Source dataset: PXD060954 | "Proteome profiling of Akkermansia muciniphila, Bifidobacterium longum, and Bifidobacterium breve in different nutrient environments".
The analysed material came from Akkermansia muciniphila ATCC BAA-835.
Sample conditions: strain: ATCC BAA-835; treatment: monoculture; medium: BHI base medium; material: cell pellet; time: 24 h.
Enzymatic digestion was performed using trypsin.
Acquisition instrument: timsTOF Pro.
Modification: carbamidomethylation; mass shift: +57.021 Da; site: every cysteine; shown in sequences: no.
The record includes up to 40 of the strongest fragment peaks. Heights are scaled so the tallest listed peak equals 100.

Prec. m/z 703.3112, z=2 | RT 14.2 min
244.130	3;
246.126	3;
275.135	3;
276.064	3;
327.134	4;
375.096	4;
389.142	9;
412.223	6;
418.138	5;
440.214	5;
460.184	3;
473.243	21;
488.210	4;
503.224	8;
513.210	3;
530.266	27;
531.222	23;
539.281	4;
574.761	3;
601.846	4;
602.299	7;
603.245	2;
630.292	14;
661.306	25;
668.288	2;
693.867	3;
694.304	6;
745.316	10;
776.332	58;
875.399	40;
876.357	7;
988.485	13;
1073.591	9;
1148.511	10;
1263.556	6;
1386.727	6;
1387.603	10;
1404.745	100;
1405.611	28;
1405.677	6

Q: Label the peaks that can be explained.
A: y(5)+ = 473.24; y(6)+ = 530.27; y(7)+ = 661.31; y(8)+ = 776.33; y(9)+ = 875.40; y(10)+ = 988.49; y(11)+ = 1148.51; y(11)++ = 574.76; b(4)+ = 418.14; b(5)+ = 531.22; b(6)+ = 630.29; b(7)+ = 745.32; b(8)+ = 876.36; b(5)-H2O+ = 513.21; a(5)+ = 503.22; a(6)+ = 602.30; parent-H2O++ = 694.30; parent+ = 1405.61; internal DC = 276.06; internal ADCL = 460.18

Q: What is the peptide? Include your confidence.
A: AADCLVDMGPGSGR - firm

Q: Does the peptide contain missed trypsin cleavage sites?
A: No missed cleavages.